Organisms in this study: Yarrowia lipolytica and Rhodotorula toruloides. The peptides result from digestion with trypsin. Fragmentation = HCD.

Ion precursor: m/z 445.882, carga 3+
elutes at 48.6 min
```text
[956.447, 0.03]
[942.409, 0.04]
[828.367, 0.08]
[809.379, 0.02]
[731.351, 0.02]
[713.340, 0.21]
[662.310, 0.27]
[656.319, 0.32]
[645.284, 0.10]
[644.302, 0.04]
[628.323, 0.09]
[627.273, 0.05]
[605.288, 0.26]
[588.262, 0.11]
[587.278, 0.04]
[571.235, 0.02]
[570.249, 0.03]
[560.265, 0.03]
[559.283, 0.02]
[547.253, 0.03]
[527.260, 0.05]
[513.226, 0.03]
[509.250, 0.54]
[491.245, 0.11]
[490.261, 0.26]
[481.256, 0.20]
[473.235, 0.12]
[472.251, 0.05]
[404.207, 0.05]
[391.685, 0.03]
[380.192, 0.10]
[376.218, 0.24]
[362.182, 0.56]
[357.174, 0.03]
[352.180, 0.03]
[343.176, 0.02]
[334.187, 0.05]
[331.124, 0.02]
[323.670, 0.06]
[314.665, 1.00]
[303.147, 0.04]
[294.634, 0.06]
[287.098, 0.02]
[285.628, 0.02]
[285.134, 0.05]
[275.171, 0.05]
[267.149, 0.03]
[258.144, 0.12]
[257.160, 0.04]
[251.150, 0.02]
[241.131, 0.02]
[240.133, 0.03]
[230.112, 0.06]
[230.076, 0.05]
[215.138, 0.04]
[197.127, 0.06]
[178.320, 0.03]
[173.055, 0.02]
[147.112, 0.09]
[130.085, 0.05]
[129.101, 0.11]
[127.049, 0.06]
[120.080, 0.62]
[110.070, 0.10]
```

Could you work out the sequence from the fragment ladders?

The neutral mass is 1334.624 Da for the 3+ precursor at m/z 445.882.

y ions in order from the C-terminus, measured from water plus a proton (19.018):
y1 147.112: +128.094 = K
y2 275.171: +128.059 = Q
y3 376.218: +101.047 = T
y4 490.261: +114.043 = N
y5 605.288: +115.027 = D
y6 662.310: +57.022 = G
y7 809.379: +147.069 = F
y8 956.447: +147.068 = F
Subtract the last y ion from the whole peptide (MH+): 379.18 = an unassigned stretch

Series: b; read from: N-terminus; start: a proton (1.007):
b? 380.192: +379.185 = an unassigned stretch
b? 527.260: +147.068 = F
b? 731.351: +204.091 = possibly F + G (order not shown)

Partial sequence: [gap 379.185]FFGDNTQK.

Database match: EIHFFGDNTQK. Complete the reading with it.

- EIH: calculated 379.186, observed 379.185
The peptide's calculated mass is 1334.626 Da.

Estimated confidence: 0.99
Peak identities: 110.070 -> Imm-H, 120.080 -> Imm-F, 129.101 -> y1-H2O, 130.085 -> y1-NH3, 147.112 -> y1, 173.055 -> int(GD), 215.138 -> a2, 230.076 -> int(DN), 230.112 -> int(TQ), 251.150 -> int(IH), 257.160 -> y2-H2O, 258.144 -> y2-NH3, 275.171 -> y2, 285.134 -> int(HF), 287.098 -> int(GDN), 294.634 -> y5-NH3++, 303.147 -> y5++, 331.124 -> int(DNT), 357.174 -> b6-H2O++, 362.182 -> b3-H2O, 376.218 -> y3, 380.192 -> b3, 472.251 -> y4-H2O, 473.235 -> y4-NH3, 490.261 -> y4, 509.250 -> b4-H2O, 527.260 -> b4, 547.253 -> y9++, 587.278 -> y5-H2O, 588.262 -> y5-NH3, 605.288 -> y5, 644.302 -> y6-H2O, 645.284 -> y6-NH3, 656.319 -> b5-H2O, 662.310 -> y6, 713.340 -> b6-H2O, 731.351 -> b6, 809.379 -> y7, 828.367 -> b7-H2O, 942.409 -> b8-H2O, 956.447 -> y8